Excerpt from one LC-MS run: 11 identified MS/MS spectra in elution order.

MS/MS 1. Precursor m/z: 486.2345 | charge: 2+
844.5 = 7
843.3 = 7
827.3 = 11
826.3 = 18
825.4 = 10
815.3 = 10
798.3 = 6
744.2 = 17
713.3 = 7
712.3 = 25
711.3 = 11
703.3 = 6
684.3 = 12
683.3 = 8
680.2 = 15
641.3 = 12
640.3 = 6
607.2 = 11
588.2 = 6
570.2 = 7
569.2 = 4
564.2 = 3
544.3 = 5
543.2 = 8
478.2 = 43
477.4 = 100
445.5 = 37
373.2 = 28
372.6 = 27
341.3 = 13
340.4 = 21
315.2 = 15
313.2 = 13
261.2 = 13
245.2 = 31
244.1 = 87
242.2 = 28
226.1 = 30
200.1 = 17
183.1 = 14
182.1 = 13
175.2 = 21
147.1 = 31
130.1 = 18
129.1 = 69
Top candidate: QVHESM(ox)PK
Probability correct: 0.99
Elemental formula: C40H66N12O14S
Calculated monoisotopic mass: 970.4542 Da
Share of listed intensity explained: 55%
Cleavages seen: 6 of 7
Order taken from the database: S5-M6
Peak annotations: 129.1 (y1-H2O); 147.1 (y1); 200.1 (a2); 226.1 (y2-H2O); 244.1 (y2); 372.6 (y6++); 477.4 (p-H2O++); 478.2 (y4); 564.2 (b5-NH3); 607.2 (y5); 711.3 (b6-NH3); 744.2 (y6); 825.4 (b7); 826.3 (y7-NH3); 827.3 (y7-NH3 isotope); 843.3 (y7)

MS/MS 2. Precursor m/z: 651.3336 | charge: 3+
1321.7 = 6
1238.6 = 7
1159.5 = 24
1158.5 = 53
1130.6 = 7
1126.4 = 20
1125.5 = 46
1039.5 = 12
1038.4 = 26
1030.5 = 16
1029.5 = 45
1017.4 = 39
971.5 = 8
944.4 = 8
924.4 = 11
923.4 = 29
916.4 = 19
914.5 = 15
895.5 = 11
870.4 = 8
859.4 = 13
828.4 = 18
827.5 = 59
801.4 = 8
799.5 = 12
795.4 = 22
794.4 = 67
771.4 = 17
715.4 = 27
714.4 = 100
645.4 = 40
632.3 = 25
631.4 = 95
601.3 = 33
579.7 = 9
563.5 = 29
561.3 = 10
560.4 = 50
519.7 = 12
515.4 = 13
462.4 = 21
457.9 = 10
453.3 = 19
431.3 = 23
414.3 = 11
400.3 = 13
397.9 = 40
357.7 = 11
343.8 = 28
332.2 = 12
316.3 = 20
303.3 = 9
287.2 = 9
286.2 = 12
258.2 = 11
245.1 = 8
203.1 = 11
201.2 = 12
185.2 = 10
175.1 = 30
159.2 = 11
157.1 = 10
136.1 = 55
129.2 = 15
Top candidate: AMRELLLSDEYAEQKR
Probability correct: 0.99
Elemental formula: C83H138N24O28S
Calculated monoisotopic mass: 1950.9833 Da
Share of listed intensity explained: 81%
Cleavages seen: 12 of 15
Order taken from the database: A1-M2, R3-L5
Peak annotations: 136.1 (immonium Y); 157.1 (y1-H2O); 175.1 (y1); 203.1 (b2); 286.2 (y2-NH3); 303.3 (y2); 316.3 (y5++); 357.7 (b6++); 397.9 (y6++); 414.3 (b7++ or y3-NH3); 431.3 (y3); 457.9 (b8++); 462.4 (y7++); 515.4 (b9++); 519.7 (y8++); 560.4 (y4); 561.3 (y4 isotope); 563.5 (y9++); 579.7 (b10++); 601.3 (b5); 631.4 (y5); 632.3 (y5 isotope); 645.4 (p-H2O+++); 714.4 (b6); 715.4 (b6 isotope); 794.4 (y6); 795.4 (y6 isotope); 799.5 (a7); 827.5 (b7); 828.4 (b7 isotope); 914.5 (b8); 923.4 (y7); 924.4 (y7 isotope); 1029.5 (b9); 1030.5 (b9 isotope); 1038.4 (y8); 1039.5 (y8 isotope); 1125.5 (y9); 1126.4 (y9 isotope); 1130.6 (a10); 1158.5 (b10); 1159.5 (b10 isotope); 1238.6 (y10); 1321.7 (b11)

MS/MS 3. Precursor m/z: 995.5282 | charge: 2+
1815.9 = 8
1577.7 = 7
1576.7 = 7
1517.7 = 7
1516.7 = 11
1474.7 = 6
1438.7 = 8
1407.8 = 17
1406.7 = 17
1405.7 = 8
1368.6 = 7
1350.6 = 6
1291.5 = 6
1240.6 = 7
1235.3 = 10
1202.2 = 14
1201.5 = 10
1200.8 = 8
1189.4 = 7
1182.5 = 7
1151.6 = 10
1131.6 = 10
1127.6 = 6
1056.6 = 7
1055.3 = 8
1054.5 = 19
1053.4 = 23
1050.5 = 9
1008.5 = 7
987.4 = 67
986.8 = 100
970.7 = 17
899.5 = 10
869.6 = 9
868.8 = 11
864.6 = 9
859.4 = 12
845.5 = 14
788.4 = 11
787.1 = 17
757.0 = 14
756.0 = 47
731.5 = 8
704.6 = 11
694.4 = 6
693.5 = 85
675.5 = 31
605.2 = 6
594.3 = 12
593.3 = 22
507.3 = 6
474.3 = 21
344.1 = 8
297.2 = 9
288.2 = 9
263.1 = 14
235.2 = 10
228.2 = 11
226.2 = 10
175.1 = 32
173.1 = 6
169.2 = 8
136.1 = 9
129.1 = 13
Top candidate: VYVQDKLREQGAELWR
Probability correct: 0.90
Elemental formula: C89H140N26O26
Calculated monoisotopic mass: 1989.0432 Da
Share of listed intensity explained: 45%
Cleavages seen: 6 of 15
Order taken from the database: V1-Y2, V3-D5, K6-E9, G11-E13, L14-W15
Peak annotations: 136.1 (immonium Y); 175.1 (y1); 235.2 (a2); 263.1 (b2); 474.3 (y3); 605.2 (b5); 693.5 (y11++); 731.5 (y6); 859.4 (y7); 864.6 (y14++); 986.8 (p-H2O++); 987.4 (p-NH3++); 1127.6 (y9-NH3); 1131.6 (b9); 1240.6 (y10-NH3); 1368.6 (y11-NH3); 1516.7 (b13); 1517.7 (b13 isotope); 1815.9 (b15)

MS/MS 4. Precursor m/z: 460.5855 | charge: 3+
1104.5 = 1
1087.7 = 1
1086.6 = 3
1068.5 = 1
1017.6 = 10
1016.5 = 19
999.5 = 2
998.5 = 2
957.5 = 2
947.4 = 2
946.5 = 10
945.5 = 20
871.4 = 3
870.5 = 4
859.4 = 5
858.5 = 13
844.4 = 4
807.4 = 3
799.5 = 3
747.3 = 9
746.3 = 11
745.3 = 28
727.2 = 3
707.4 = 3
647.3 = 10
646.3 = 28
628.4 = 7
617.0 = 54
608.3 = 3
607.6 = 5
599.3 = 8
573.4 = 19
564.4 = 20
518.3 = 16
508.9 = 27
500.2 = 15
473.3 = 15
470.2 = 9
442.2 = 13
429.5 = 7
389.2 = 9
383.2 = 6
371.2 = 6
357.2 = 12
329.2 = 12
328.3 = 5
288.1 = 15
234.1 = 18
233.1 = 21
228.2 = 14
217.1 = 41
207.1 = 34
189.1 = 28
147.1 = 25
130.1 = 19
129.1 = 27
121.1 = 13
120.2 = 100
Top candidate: FSEASLVKELEK
Probability correct: 0.99
Elemental formula: C62H102N14O21
Calculated monoisotopic mass: 1378.7344 Da
Share of listed intensity explained: 69%
Cleavages seen: 11 of 11
Order taken from the database: none
Peak annotations: 120.2 (immonium F); 129.1 (y1-H2O); 147.1 (y1); 207.1 (a2); 217.1 (b2-H2O); 371.2 (y3-H2O); 389.2 (y3); 473.3 (y8++); 508.9 (y9++); 518.3 (y4); 564.4 (y10-H2O++); 573.4 (y10++); 617.0 (y11++); 628.4 (y5-H2O); 646.3 (y5); 647.3 (y5 isotope); 745.3 (y6); 746.3 (y6 isotope); 844.4 (b8-H2O); 858.5 (y7); 859.4 (y7 isotope); 945.5 (y8); 946.5 (y8 isotope); 998.5 (y9-H2O); 1016.5 (y9); 1017.6 (y9 isotope); 1086.6 (b10-H2O); 1087.7 (b10-H2O isotope); 1104.5 (b10)

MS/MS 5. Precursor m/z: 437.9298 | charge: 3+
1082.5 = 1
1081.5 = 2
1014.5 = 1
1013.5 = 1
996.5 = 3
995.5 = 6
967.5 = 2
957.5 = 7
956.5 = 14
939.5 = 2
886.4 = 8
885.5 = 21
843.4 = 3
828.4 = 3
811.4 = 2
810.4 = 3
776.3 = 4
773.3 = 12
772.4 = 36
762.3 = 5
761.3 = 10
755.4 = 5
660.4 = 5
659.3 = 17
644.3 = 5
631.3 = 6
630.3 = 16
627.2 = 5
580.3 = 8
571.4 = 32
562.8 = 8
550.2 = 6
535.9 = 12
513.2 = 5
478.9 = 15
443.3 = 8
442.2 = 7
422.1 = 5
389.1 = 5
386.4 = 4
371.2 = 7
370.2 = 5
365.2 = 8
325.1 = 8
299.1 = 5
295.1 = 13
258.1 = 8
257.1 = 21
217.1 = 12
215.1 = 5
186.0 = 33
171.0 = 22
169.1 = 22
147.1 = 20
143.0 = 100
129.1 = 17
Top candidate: GIANALLNRLEK
Probability correct: 0.99
Elemental formula: C57H102N18O17
Calculated monoisotopic mass: 1310.7670 Da
Share of listed intensity explained: 58%
Cleavages seen: 8 of 11
Order taken from the database: G1-I2, N8-R9, L10-E11
Peak annotations: 129.1 (y1-H2O); 143.0 (a2); 147.1 (y1); 171.0 (b2); 371.2 (y3-H2O); 389.1 (y3); 443.3 (y7++); 478.9 (y8++); 535.9 (y9++); 571.4 (y10++); 659.3 (y5); 660.4 (y5 isotope); 755.4 (y6-NH3); 772.4 (y6); 773.3 (y6 isotope); 885.5 (y7); 886.4 (y7 isotope); 956.5 (y8); 957.5 (y8 isotope)

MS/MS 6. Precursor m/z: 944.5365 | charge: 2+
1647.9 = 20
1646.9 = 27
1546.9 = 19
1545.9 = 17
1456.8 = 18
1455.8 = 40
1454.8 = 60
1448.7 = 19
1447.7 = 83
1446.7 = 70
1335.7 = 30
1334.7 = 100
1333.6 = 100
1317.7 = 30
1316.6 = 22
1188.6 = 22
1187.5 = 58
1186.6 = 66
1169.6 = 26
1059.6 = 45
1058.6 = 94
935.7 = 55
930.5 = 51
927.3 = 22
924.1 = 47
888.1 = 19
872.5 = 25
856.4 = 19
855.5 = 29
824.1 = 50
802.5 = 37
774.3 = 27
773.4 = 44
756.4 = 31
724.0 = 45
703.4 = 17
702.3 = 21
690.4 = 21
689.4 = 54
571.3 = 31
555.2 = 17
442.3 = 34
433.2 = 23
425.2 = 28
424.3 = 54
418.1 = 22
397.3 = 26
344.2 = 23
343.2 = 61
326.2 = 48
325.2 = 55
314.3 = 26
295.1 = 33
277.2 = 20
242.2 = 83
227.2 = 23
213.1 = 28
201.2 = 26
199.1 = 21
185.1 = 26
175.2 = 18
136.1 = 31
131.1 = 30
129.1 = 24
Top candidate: LQTVLFQQQLGTLRDK
Probability correct: 0.99
Elemental formula: C84H142N24O25
Calculated monoisotopic mass: 1887.0578 Da
Share of listed intensity explained: 59%
Cleavages seen: 11 of 15
Order taken from the database: G11-L13, R14-K16
Peak annotations: 129.1 (y1-H2O); 242.2 (b2); 325.2 (b3-H2O); 343.2 (b3); 418.1 (y3); 424.3 (b4-H2O); 442.3 (b4); 555.2 (b5); 689.4 (y6); 690.4 (y6 isotope); 702.3 (b6); 724.0 (y12++); 773.4 (y13++); 802.5 (y7); 824.1 (y14++); 888.1 (y15++); 930.5 (y8); 935.7 (p-H2O++); 1058.6 (y9); 1059.6 (y9 isotope); 1169.6 (y10-NH3); 1186.6 (y10); 1187.5 (y10 isotope); 1316.6 (y11-NH3); 1333.6 (y11); 1334.7 (y11 isotope); 1446.7 (y12); 1545.9 (y13); 1546.9 (y13 isotope); 1646.9 (y14); 1647.9 (y14 isotope)

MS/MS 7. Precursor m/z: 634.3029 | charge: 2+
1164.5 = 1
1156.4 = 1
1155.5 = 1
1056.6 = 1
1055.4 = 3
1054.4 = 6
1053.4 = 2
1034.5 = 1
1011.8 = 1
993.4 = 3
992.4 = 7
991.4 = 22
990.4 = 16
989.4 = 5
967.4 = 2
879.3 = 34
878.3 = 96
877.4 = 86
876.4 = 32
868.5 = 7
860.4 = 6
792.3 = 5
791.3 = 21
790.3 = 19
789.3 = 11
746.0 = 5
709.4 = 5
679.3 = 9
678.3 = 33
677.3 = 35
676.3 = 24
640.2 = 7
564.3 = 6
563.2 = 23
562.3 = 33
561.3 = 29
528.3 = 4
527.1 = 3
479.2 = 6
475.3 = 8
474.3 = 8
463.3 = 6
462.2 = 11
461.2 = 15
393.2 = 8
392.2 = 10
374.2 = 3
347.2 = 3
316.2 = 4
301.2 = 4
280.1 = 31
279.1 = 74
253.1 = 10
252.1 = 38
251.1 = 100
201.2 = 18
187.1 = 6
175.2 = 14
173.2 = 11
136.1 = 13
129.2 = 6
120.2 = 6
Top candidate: DYISIDSPMAR
Probability correct: 0.99
Elemental formula: C54H86N14O19S
Calculated monoisotopic mass: 1266.5914 Da
Share of listed intensity explained: 34%
Cleavages seen: 7 of 10
Order taken from the database: D1-Y2, P8-A10
Peak annotations: 136.1 (immonium Y); 175.2 (y1); 251.1 (a2); 279.1 (b2); 374.2 (b3-H2O); 392.2 (b3); 461.2 (b4-H2O); 474.3 (y4); 479.2 (b4); 561.3 (y5); 676.3 (y6); 789.3 (y7); 876.4 (y8); 989.4 (y9)

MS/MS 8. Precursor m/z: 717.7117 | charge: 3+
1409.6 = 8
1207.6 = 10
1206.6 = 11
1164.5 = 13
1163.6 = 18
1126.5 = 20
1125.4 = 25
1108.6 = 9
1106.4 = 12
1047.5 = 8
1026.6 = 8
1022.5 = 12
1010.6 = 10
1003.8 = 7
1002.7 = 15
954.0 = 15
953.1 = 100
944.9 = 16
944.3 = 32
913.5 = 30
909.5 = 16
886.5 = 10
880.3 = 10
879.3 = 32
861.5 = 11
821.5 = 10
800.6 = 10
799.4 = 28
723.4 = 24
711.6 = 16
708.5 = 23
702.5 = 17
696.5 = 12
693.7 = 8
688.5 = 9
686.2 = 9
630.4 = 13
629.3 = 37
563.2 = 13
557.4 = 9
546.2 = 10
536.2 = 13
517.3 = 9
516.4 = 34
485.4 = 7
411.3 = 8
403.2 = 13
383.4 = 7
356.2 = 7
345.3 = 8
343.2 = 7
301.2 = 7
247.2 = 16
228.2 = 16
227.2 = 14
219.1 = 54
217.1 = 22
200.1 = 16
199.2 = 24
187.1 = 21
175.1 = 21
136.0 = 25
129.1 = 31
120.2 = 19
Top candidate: FVSNERGGYDINGLILVER
Probability correct: 0.99
Elemental formula: C95H151N27O30
Calculated monoisotopic mass: 2150.1120 Da
Share of listed intensity explained: 46%
Cleavages seen: 11 of 18
Order taken from the database: N4-D10, V17-E18
Peak annotations: 136.0 (immonium Y); 175.1 (y1); 219.1 (a2); 247.2 (b2); 403.2 (y3); 516.4 (y4); 517.3 (y4 isotope); 563.2 (b10++); 629.3 (y5); 630.4 (y5 isotope); 696.5 (b13-H2O++); 799.4 (y7); 800.6 (y7 isotope); 909.5 (y16++); 913.5 (y8); 953.1 (y17++); 1002.7 (y18++); 1026.6 (y9); 1125.4 (b10); 1126.5 (b10 isotope); 1409.6 (b13)

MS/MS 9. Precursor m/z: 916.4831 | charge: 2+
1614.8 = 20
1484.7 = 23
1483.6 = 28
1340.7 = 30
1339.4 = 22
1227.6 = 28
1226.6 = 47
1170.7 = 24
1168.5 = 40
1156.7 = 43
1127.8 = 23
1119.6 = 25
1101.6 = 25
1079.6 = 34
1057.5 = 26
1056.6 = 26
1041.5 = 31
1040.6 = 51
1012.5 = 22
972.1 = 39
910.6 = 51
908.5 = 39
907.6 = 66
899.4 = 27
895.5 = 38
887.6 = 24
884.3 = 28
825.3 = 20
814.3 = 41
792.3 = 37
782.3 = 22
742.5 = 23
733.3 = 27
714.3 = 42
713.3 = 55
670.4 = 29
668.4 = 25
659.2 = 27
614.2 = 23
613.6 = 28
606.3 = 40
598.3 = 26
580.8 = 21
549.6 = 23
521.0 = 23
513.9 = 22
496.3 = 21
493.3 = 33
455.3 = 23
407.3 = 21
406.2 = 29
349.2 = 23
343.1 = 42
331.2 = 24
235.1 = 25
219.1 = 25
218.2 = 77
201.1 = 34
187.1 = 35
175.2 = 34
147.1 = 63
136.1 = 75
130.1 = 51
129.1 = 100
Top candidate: VSRPSADTIIGELSGMAK
Probability correct: 0.99
Elemental formula: C77H134N22O27S
Calculated monoisotopic mass: 1830.9509 Da
Share of listed intensity explained: 53%
Cleavages seen: 13 of 17
Order taken from the database: V1-S2, P4-A6
Peak annotations: 129.1 (y1-H2O); 147.1 (y1); 187.1 (b2); 201.1 (y2-NH3); 218.2 (y2); 331.2 (y3-H2O); 343.1 (b3); 349.2 (y3); 406.2 (y4); 493.3 (y5); 521.0 (b10++); 549.6 (b11++); 598.3 (b6); 606.3 (y6); 670.4 (b13++); 713.3 (b7); 742.5 (b15++); 792.3 (y8); 814.3 (b8); 899.4 (a9); 907.6 (p-H2O++); 1012.5 (a10); 1040.6 (b10); 1041.5 (b10 isotope); 1101.6 (y11-H2O); 1119.6 (y11); 1226.6 (b12); 1227.6 (b12 isotope); 1483.6 (b15); 1484.7 (b15 isotope); 1614.8 (b16)

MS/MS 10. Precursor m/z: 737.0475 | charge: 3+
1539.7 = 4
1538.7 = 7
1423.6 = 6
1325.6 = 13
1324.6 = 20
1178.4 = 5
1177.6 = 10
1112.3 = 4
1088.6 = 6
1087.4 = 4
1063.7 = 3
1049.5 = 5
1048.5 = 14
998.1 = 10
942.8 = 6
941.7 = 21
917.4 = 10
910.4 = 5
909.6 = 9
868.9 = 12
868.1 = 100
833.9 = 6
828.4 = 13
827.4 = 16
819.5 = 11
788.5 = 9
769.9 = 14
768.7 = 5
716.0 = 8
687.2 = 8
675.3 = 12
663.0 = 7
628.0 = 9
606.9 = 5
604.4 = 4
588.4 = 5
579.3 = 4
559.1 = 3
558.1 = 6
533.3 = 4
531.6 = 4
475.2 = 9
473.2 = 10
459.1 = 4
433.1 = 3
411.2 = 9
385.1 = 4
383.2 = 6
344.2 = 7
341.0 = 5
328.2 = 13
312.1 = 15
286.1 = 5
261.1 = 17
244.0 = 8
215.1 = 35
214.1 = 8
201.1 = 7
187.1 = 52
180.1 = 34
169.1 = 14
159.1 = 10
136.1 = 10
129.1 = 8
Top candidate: TIIM(ox)PVDVFEMELSDKAVR
Probability correct: 0.99
Elemental formula: C97H161N23O31S2
Calculated monoisotopic mass: 2208.1170 Da
Share of listed intensity explained: 57%
Cleavages seen: 14 of 18
Order taken from the database: T1-I2, K16-R19
Peak annotations: 187.1 (a2); 215.1 (b2); 328.2 (b3); 473.2 (y4); 475.2 (b4); 588.4 (y5); 628.0 (y16+++); 663.0 (y11++); 675.3 (y6); 769.9 (y13++); 788.5 (y7); 819.5 (y14++); 868.1 (y15++); 917.4 (y8); 941.7 (y16++); 998.1 (y17++); 1048.5 (y9); 1049.5 (y9 isotope); 1177.6 (y10); 1178.4 (y10 isotope); 1324.6 (y11); 1325.6 (y11 isotope); 1423.6 (y12); 1538.7 (y13); 1539.7 (y13 isotope)

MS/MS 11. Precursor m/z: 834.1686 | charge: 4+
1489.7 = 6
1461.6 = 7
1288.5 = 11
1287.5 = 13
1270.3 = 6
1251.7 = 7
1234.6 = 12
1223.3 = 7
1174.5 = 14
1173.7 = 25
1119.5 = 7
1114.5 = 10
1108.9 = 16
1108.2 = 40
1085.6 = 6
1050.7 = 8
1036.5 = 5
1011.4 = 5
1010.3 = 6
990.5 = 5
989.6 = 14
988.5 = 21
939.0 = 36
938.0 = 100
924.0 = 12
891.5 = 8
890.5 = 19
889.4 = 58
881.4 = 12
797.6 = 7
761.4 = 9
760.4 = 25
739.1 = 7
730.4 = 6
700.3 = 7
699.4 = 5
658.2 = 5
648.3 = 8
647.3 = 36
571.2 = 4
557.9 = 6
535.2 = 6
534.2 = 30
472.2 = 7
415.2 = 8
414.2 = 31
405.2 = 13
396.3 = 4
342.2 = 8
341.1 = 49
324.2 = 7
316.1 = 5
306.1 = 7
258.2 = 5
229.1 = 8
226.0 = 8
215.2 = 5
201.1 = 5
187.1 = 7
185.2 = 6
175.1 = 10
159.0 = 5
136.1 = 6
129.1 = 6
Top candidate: LYHPISGIEMEWHAPIPQDMVELIEVMR
Probability correct: 0.99
Elemental formula: C151H233N37O42S3
Calculated monoisotopic mass: 3332.6396 Da
Share of listed intensity explained: 64%
Cleavages seen: 14 of 27
Order taken from the database: L1-H3, P4-M10, E11-H13, A14-I16, P17-Q18
Peak annotations: 136.1 (immonium Y); 159.0 (immonium W); 175.1 (y1); 306.1 (y2); 324.2 (y5++); 405.2 (y3); 414.2 (b3); 415.2 (b3 isotope); 534.2 (y4); 535.2 (y4 isotope); 571.2 (b10++); 647.3 (y5); 648.3 (y5 isotope); 730.4 (y12++); 760.4 (y6); 761.4 (y6 isotope); 797.6 (b13++); 881.4 (b8 or b15++); 889.4 (y7); 890.5 (y7 isotope); 938.0 (b16++); 988.5 (y8); 989.6 (y8 isotope); 1050.7 (b18++); 1108.2 (b19++); 1119.5 (y9); 1173.7 (b20++); 1223.3 (b21++); 1234.6 (y10); 1287.5 (b22++)

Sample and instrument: For digestion, trypsin was used. Peptides were fragmented with HCD and the spectra were recorded on Orbitrap Fusion. Fragments were measured at unit resolution, so match them within 0.5 m/z.